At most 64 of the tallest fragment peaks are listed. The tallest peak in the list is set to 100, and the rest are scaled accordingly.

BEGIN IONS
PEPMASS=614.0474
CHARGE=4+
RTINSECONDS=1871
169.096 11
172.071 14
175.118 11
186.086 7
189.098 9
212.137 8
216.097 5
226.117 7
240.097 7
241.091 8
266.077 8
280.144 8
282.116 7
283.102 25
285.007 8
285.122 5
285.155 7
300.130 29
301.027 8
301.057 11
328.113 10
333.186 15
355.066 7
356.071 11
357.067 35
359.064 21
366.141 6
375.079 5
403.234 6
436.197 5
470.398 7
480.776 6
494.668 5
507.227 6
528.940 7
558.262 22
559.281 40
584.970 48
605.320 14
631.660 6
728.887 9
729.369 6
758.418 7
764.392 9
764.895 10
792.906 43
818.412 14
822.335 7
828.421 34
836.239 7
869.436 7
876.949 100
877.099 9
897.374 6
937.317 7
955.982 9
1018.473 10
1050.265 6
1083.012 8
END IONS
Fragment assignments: y1 +R at 175.12, y3 +AS at 333.19, y5 +PE at 559.28, y5²⁺ at 280.14, y7 +AK at 758.42, y14²⁺ at 764.39, y15²⁺ +G at 792.91, y15³⁺ at 528.94, y16²⁺ +A at 828.42, y17²⁺ +P at 876.95, y17³⁺ at 584.97, y19²⁺ +GT at 955.98, b2 +NG at 172.07, b3 +Q at 300.13, y8-H2O at 869.44, b3-H2O at 282.12, b3-NH3 at 283.10, int. PA at 169.10, int. GQ at 186.09, int. PAG at 226.12, y14²⁺ M+1 at 764.90
Peptide call: NGQAGDGTPAGAANRVEEAKPEASR
How sure: 0.99
Chemical formula: C98H161N35O39
Mass error: -3.5 ppm
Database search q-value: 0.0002
Protein's organism: Nitrospira moscoviensis
Neutral mass: 2452.160 Da
Residues the ladder does not order: N1-G2, A4-D6, G7-T8, A12-E18, A19-K20, P21-E22, A23-S24

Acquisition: The analysed material came from Nitrospira moscoviensis. The sample: run type: fraction series; strain: M-1; genome: NZ_CP011801.1; material: cells; medium: NOB mineral salts medium with nitrite; setting: membrane bioreactor, steady state; extract: soluble protein fraction, high pH reversed-phase fractionated; fraction: high pH fraction 2. Protease: trypsin. These spectra were measured on Q Exactive.